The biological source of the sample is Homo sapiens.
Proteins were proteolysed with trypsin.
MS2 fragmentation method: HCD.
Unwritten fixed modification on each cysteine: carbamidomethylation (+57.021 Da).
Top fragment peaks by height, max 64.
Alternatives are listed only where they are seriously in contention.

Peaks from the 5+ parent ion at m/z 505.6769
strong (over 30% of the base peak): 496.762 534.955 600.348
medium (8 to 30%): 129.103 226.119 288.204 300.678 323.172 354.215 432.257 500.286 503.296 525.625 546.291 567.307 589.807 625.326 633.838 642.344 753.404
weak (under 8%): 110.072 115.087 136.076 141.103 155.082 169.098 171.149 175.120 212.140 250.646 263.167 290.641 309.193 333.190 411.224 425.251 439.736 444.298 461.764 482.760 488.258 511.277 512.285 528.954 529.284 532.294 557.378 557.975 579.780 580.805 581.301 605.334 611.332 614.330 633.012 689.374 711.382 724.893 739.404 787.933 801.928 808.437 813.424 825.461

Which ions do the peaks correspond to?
{"141.103": "PA-CO internal", "155.082": "PG internal", "169.098": "PA internal", "175.120": "y1", "226.119": "PQ internal", "300.678": "y6 2+", "323.172": "PPQ internal", "333.190": "y3", "354.215": "AKPG internal", "411.224": "b8 2+", "432.257": "y4", "439.736": "b9 2+", "461.764": "y9 2+", "496.762": "b10 2+", "503.296": "y5", "511.277": "b16 3+", "534.955": "b17 3+", "546.291": "b11 2+", "567.307": "b18 3+", "580.805": "b12-H2O 2+", "581.301": "b12-H2O 2+ M+1", "589.807": "b12 2+", "600.348": "y6", "625.326": "b13 2+", "642.344": "b20 3+", "689.374": "b14 2+", "711.382": "y7-NH3", "801.928": "b17 2+", "808.437": "y8-NH3", "825.461": "y8"}

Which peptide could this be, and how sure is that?
RRPEPAGGGNVSAKPGAPPQPAVSAR (confidence 0.99)

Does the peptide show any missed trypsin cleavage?
The number of missed sites is 1: after R1.

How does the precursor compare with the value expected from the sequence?
The expected m/z is 505.6756, making the error +2.5 ppm.

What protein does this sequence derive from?
Uncharacterized protein C1orf122 (C1orf122, Q6ZSJ8), residues 71 to 96.

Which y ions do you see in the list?
y1, y3, y4, y5, y6, y8 and y9.